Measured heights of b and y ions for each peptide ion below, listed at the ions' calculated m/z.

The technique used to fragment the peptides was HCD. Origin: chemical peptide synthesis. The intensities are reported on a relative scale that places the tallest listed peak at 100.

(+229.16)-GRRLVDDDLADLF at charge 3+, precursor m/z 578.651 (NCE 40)
166.086	51	y1+
279.170	3	y2+
300.201	3	b3++
406.277	6	b5++
463.790	56	b6++
521.304	56	b7++
578.817	100	b8++
635.359	25	b9++
670.878	19	b10++
728.391	71	b11++

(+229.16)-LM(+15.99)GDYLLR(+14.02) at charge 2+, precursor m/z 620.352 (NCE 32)
189.135	100	y1+
302.219	3	y2+
343.254	37	b1+
415.303	3	y3+
490.290	6	b2+
547.311	39	b3+
578.366	88	y4+
662.338	38	b4+
693.393	2	y5+
750.414	12	y6+
825.401	17	b5+
897.450	8	y7+
938.485	25	b6+
1051.570	20	b7+

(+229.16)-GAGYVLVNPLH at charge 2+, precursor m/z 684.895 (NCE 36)
156.077	100	y1+
269.161	10	y2+
287.192	5	b1+
358.229	4	b2+
366.214	25	y3+
396.242	4	y7++
415.250	6	b3+
480.257	4	y4+
578.314	30	b4+
677.382	67	b5+
790.466	66	b6+
791.477	17	y7+
889.534	25	b7+
1003.577	37	b8+
1100.630	2	b9+
1213.714	3	b10+

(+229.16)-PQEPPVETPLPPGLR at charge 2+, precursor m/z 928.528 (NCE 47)
175.119	63	y1+
288.203	6	y2+
327.223	9	b1+
345.224	3	y3+
442.277	16	y4+
455.282	100	b2+
539.330	57	y5+
584.324	77	b3+
652.414	3	y6+
681.377	20	b4+
749.467	20	y7+
850.515	14	y8+
877.498	7	b6+
979.557	3	y9+
1006.541	6	b7+
1078.625	2	y10+
1107.588	2	b8+
1175.678	5	y11+
1272.731	15	y12+
1401.774	1	y13+

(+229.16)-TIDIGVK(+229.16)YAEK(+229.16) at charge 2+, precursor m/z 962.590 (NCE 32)
331.218	31	b1+
376.276	55	y1+
444.302	22	b2+
505.318	17	y2+
548.842	10	y5++
559.329	100	b3+
576.355	17	y3+
626.887	14	y7++
672.413	24	b4+
674.916	9	b8++
683.429	87	y8++
729.434	14	b5+
739.419	24	y4+
740.942	15	y9++
774.956	22	b10++
797.484	7	y10++
828.503	18	b6+
1096.677	25	y5+
1185.761	16	b7+
1195.745	8	y6+
1252.767	35	y7+
1365.851	30	y8+
1480.878	12	y9+
1548.904	9	b10+
1593.962	8	y10+

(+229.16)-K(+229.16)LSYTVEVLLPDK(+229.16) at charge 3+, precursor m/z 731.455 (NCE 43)
294.218	10	b1++
294.681	8	y3++
350.760	12	b2++
376.276	83	y1+
394.276	42	b3++
475.807	42	b4++
491.303	29	y2+
526.331	100	b5++
575.865	40	b6++
587.428	21	b1+
588.355	79	y3+
640.387	73	b7++
689.921	4	b8++
700.512	9	b2+
701.440	12	y4+
787.544	12	b3+
814.524	4	y5+
851.531	2	b11++
913.592	2	y6+
950.608	11	b4+
1051.655	18	b5+
1150.724	7	b6+
1279.766	16	b7+
1378.835	2	b8+

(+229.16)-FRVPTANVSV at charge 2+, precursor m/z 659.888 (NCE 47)
118.086	41	y1+
205.118	75	y2+
304.187	2	y3+
377.239	43	b1+
415.758	55	b5++
451.276	48	b6++
508.298	100	b7++
533.340	66	b2+
632.408	11	b3+
830.509	25	b5+
901.546	18	b6+
1015.589	48	b7+

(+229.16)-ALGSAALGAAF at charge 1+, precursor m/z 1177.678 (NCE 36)
166.086	1	y1+
237.123	1	y2+
301.207	51	b1+
414.291	32	b2+
471.313	30	b3+
558.345	69	b4+
629.382	100	b5+
700.419	95	b6+
813.503	29	b7+
870.525	41	b8+
941.562	15	b9+
1012.599	4	b10+

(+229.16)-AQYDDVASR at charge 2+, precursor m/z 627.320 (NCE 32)
175.119	29	y1+
262.151	4	y2+
301.207	19	b1+
333.188	5	y3+
429.266	15	b2+
432.257	100	y4+
547.283	48	y5+
592.329	6	b3+
662.310	5	y6+
707.356	43	b4+
822.383	97	b5+
825.374	8	y7+
921.452	17	b6+
953.432	13	y8+
992.489	18	b7+
1079.521	11	b8+